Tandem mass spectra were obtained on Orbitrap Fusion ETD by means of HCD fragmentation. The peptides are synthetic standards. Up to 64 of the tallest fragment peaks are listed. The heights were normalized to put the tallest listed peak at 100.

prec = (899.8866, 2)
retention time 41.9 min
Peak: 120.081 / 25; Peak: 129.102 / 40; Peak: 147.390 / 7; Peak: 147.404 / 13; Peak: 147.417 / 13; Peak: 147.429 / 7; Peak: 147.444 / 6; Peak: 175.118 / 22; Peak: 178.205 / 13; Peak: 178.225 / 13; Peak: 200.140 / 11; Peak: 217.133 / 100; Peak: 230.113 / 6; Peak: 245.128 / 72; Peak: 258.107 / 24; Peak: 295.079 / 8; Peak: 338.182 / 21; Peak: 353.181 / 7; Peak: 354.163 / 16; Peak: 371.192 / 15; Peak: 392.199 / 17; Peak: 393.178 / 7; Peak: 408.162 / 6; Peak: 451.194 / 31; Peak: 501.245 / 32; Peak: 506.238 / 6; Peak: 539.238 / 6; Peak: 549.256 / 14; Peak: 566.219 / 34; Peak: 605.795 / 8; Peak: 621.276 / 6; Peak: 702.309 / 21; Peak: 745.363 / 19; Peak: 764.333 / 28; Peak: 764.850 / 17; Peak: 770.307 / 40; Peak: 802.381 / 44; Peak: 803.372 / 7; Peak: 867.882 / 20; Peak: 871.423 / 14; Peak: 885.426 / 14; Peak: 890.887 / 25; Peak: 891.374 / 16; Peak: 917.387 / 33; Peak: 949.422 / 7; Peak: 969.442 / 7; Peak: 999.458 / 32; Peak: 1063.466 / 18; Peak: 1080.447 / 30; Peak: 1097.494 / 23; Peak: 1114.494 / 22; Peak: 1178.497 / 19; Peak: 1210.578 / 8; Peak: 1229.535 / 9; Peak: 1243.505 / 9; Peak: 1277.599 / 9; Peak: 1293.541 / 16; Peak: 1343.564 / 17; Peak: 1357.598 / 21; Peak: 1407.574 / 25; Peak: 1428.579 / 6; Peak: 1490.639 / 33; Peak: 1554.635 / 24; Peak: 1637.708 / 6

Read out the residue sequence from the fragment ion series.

The precursor, m/z 899.8866 with charge state 2+, has neutral mass 1797.759 Da.

For the y series, read from the C-terminus and start from water plus a proton (19.018):
y1 175.118: +156.100 = R
y2 338.182: +163.064 = Y
y3 501.245: +163.063 = Y
y5 745.363: +244.118 = possibly F + P, or L/I + M (order not shown)
y6 802.381: +57.018 = G
y7 949.422: +147.041 = M(+15.99)
y8 1063.466: +114.044 = N
y9 1178.497: +115.031 = D
y10 1293.541: +115.044 = D
y11 1407.574: +114.033 = N
y12 1554.635: +147.061 = F
Spacing between the final y ion and MH+: 244.13 = possibly F + P, or L/I + M (order not shown)

b series, N-terminal end first, starting from the mass of a proton (1.007):
b2 245.128: +244.121 = possibly F + P, or L/I + M (order not shown)
b3 392.199: +147.071 = F
b4 506.238: +114.039 = N
b5 621.276: +115.038 = D

These steps get as far as {244.121}FNDDNM[Oxidation]G{244.118}YYR, leaving the gaps open.

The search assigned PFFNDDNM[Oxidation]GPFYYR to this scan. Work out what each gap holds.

PF accounts for the 244.121 gap (calc. 244.121).
PF accounts for the 244.118 gap (calc. 244.121).
Peptide mass: 1797.746 Da (calculated).

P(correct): 0.90
Peak assignments:
- imm F, 120.081
- y1, 175.118
- a2, 217.133
- b2, 245.128
- y2, 338.182
- b3, 392.199
- y3, 501.245
- b4, 506.238
- b5, 621.276
- y5, 745.363
- y6, 802.381
- y6 iso1, 803.372
- prec-64^2, 867.882
- y7-64, 885.426
- prec-18^2, 890.887
- prec-17^2, 891.374
- y7, 949.422
- y8-64, 999.458
- y8, 1063.466
- y9-64, 1114.494
- y9, 1178.497
- y10-64, 1229.535
- y10, 1293.541
- y11-64, 1343.564
- y11, 1407.574
- y12-64, 1490.639
- y12, 1554.635
- y13-64, 1637.708